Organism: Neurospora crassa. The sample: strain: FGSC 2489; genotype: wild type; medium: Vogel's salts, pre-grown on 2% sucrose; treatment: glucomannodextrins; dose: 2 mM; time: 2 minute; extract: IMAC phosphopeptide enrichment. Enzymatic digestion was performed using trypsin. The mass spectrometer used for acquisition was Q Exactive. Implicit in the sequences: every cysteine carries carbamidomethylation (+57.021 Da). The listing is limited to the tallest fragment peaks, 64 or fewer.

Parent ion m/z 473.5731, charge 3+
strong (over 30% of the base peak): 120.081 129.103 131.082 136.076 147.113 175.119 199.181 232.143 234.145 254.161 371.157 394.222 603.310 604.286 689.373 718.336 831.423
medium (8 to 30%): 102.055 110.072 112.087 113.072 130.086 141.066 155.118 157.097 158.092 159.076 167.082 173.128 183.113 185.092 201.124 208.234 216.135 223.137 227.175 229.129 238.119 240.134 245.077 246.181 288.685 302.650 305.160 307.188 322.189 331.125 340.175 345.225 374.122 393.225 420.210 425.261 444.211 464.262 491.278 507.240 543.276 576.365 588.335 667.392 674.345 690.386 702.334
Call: RPAS[Phospho]PLIPSADSK
How sure: confident, 99%
Modified residues: phosphorylation on S4
Matched intensity: 30%
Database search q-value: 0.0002
Source protein: Dim2-associated protein 1 (dap-1, V5IMT0)
Protein's organism: Neurospora crassa
Order taken from the database: R1-P2, A3-S4, P5-L6, A10-D11
Fragment assignments: 112.09 -> imm. R-NH3 | 129.10 -> y1-H2O | 130.09 -> y1-NH3 | 147.11 -> y1 | 216.14 -> y2-H2O | 234.15 -> y2 | 254.16 -> b2 | 302.65 -> y6^2+ | 307.19 -> b3-H2O | 371.16 -> internal PSAD | 394.22 -> b4-H3PO4 | 420.21 -> y4 | 464.26 -> y9^2+ | 491.28 -> b5-H3PO4 | 507.24 -> y5 | 702.33 -> b6